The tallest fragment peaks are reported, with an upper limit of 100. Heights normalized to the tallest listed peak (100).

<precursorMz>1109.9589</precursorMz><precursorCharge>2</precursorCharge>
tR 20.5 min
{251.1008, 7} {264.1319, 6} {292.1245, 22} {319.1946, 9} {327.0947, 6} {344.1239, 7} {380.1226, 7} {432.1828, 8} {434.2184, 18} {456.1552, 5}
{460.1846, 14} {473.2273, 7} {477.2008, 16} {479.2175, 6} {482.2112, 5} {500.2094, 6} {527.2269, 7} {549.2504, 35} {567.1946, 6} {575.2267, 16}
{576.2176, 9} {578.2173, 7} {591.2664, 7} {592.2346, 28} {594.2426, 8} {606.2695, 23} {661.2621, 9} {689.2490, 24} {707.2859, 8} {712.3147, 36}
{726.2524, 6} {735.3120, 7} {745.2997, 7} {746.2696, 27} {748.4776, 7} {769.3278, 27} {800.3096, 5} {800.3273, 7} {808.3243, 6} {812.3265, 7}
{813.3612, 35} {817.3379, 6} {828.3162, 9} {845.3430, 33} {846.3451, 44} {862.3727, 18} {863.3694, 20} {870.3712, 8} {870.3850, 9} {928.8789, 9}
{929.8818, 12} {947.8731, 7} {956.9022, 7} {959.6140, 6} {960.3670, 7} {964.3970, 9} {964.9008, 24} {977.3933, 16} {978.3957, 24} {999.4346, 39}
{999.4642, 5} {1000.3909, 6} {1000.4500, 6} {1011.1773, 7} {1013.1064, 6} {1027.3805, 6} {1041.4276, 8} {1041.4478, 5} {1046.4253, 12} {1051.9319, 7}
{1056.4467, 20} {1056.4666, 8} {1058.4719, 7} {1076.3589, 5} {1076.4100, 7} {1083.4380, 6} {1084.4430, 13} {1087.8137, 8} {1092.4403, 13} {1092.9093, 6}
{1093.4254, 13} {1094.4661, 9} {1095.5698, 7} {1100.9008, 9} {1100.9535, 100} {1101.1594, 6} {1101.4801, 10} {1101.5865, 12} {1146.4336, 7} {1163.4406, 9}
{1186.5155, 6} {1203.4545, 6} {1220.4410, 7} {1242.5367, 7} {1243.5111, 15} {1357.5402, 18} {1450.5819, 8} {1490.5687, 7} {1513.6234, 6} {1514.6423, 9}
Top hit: QYANDNGVDGE(+57.02)WTYDDATK
Certainty: 0.65
Runners-up: QYANDNGVDGEWTYD(+57.02)DATK 0.05; none of these 0.30
The doubt is over which residue is modified.
Observed mass: 2217.903 Da
Explained peaks (best match):
  319.1946 y3
  434.2184 y4
  549.2504 y5
  712.3147 y6
  813.3612 y7
  999.4346 y8
  1242.5367 y10
  1357.5402 y11
  1513.6234 y13
  928.8789 y16 2+
  964.3970 y17 2+
  292.1245 b2
  477.2008 b4
  592.2346 b5
  862.3727 b8
  977.3933 b9
  460.1846 b4-NH3
  689.2490 b6-NH3
  745.2997 b7-H2O
  746.2696 b7-NH3
  845.3430 b8-NH3
  960.3670 b9-NH3
  1203.4545 b11-NH3
  1490.5687 b13-NH3
  264.1319 a2
  1100.9535 prec-H2O 2+

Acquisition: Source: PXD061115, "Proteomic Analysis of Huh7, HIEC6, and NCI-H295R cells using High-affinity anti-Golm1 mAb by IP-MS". organism=Homo sapiens. Sample details: strain: NCI-H295R; treatment: anti-Golm1 (GP73) antibody pull-down; extract: immunoprecipitation. Cleavage enzyme: trypsin. Measured on Bruker Daltonics timsTOF series.